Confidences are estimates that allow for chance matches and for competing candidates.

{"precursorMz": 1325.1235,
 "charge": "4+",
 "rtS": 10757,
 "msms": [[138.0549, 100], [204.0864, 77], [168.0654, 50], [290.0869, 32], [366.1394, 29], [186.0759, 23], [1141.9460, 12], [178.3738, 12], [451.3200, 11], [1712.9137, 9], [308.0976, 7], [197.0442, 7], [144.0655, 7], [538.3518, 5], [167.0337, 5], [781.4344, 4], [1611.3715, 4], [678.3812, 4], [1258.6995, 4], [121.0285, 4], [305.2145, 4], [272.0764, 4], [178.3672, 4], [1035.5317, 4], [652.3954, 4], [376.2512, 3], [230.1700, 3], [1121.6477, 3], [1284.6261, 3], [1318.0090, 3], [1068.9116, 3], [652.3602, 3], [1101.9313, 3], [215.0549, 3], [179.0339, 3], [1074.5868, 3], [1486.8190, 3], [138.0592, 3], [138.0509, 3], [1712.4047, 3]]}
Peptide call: unidentified
Precursor neutral mass: 5296.465 Da

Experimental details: The sample was taken from Mus musculus. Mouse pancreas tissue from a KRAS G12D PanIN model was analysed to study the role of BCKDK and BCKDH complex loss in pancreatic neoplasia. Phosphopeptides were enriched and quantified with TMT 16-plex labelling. Conditions of this sample: material: pancreas tissue; extract: phosphopeptide enrichment (Fe-NTA). For digestion, trypsin was used. Which instrument and fragmentation? Orbitrap Fusion Lumos and HCD.